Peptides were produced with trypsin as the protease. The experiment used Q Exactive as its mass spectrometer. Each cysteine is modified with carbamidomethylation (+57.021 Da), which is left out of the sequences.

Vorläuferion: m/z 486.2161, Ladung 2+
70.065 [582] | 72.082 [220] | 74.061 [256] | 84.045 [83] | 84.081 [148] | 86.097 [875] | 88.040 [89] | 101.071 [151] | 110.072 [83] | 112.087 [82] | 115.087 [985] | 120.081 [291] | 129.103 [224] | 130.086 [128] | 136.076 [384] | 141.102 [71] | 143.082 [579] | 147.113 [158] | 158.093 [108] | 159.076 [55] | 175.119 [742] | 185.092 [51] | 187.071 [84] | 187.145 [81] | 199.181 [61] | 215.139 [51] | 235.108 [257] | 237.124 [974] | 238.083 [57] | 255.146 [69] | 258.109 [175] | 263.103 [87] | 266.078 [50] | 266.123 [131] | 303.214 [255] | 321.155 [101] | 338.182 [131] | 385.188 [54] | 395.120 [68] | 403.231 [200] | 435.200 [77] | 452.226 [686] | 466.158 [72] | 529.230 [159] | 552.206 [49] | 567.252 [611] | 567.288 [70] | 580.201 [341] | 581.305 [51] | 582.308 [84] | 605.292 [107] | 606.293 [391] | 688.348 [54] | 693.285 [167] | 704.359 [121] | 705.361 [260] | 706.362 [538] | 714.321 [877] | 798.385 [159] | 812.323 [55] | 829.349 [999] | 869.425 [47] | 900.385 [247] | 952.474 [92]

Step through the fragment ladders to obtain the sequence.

The precursor at m/z 486.2161, charge 2+, has a neutral mass of 970.418 Da.

y ions read from the C-terminal end; the starting point is water plus a proton (19.018):
y1 175.119: +156.101 = R
y2 338.182: +163.063 = Y
y3 452.226: +114.044 = N
y4 567.252: +115.026 = D
y5 714.321: +147.069 = F
y6 829.349: +115.028 = D
y7 900.385: +71.036 = A
Mass difference, last y ion to MH+: 71.04 = A

The b ladder begins at 1.007 (a proton) and is read from the N-terminus:
b2 143.082: +142.075 = tentatively A + A
b3 258.109: +115.027 = D

The matched peptide reads AADFDNYR and has a calculated mass of 970.414 Da.

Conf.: 0.99
Peaks accounted for: 175.119 y1+; 338.182 y2+; 452.226 y3+; 567.252 y4+; 714.321 y5+; 829.349 y6+; 900.385 y7+; 143.082 b2+; 258.109 b3+; 158.093 y1-NH3+; 321.155 y2-NH3+; 435.200 y3-NH3+; 812.323 y6-NH3+; 115.087 a2+; 159.076 internal AD-CO; 187.071 internal AD; 235.108 internal DF-CO; 263.103 internal DF; 88.040 immonium D; 112.087 immonium R-NH3; 120.081 immonium F; 136.076 immonium Y